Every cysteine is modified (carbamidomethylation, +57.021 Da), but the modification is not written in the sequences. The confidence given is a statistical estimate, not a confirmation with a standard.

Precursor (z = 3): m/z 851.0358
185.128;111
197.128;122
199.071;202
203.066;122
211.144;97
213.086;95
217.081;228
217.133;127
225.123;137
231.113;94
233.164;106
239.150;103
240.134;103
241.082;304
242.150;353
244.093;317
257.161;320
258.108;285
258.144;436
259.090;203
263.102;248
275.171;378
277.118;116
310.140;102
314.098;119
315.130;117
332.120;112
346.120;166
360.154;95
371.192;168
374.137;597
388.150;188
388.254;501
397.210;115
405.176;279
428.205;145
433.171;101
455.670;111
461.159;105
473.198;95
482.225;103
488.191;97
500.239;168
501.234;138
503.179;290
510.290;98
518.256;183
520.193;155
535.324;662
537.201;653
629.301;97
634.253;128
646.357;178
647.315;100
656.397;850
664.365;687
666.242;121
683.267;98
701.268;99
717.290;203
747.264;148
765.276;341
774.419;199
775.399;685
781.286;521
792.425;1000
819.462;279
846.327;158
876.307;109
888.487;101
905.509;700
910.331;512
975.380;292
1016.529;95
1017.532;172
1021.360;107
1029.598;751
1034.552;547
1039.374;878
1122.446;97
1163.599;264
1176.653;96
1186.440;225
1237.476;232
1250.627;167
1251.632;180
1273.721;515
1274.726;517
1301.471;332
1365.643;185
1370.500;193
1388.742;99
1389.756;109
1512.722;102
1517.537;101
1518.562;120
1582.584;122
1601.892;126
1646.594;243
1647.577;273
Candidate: YPM(ox)EPM(ox)EEFDSEEIQEFLQK (fairly confident) / PYM(ox)EPM(ox)EEFDSEEIQEFLQK (doubtful)
Two adjacent residues could be the other way round.
Modified residues: oxidation on M3 and oxidation on M6
Chemical formula: C112H163N23O41S2
Mass error: +1.5 ppm
Matched intensity: 65%
Backbone bonds with an ion: 15 of 19
Source protein: Protein disulfide-isomerase (MEDL_18638, A0A8S3RB33)
Location: 459-478
Organism: Mytilus edulis
Precursor neutral mass: 2550.086 Da
Peak identities for the first candidate: 792.43 y6, 1039.37 b8, 905.51 y7, 664.37 y5, 775.40 y6-NH3, 535.32 y4, 537.20 b4, 374.14 int(PM(ox)E), 1034.55 y8, 781.29 b6, 910.33 b7, 388.25 y3, 258.14 y2-NH3, 275.17 y2, 242.15 int(IQ), 765.28 int(PM(ox)EEFD), 1301.47 b10, 257.16 y2-H2O, 241.08 int(EE-H2O), 975.38 b8-CH4SO, 503.18 int(EPM(ox)E), 258.11 int(QE), 405.18 int(QEF), 1163.60 y9, 263.10 int(FD), 1646.59 b13, 1237.48 b10-CH4SO, 217.08 int(SE), 1186.44 b9, 717.29 b6-CH4SO, 259.09 int(EE), 199.07 int(SE-H2O), 774.42 y6-H2O, 1370.50 b11-H2O, 1365.64 y11, 1251.63 y10 M+1, 646.36 y5-H2O, 1017.53 y8-NH3, 371.19 int(EIQ), 1250.63 y10, 747.26 int(PM(ox)EPM(ox)E), 634.25 b5, 1582.58 b13-CH4SO, 203.07 int(DS), 277.12 int(EF), 1021.36 b8-H2O, 1512.72 y12, 888.49 y7-NH3, 1517.54 b12, 1122.45 b9-CH4SO

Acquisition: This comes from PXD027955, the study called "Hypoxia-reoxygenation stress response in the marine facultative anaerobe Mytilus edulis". The sample under study is from Mytilus edulis. Recorded for this sample: material: digestive gland mitochondria; extract: phosphoprotein enrichment; treatment: hypoxia-reoxygenation (10 min anoxia, 15 min reoxygenation). Proteins were subjected to digestion with trypsin. Data acquired on Q Exactive.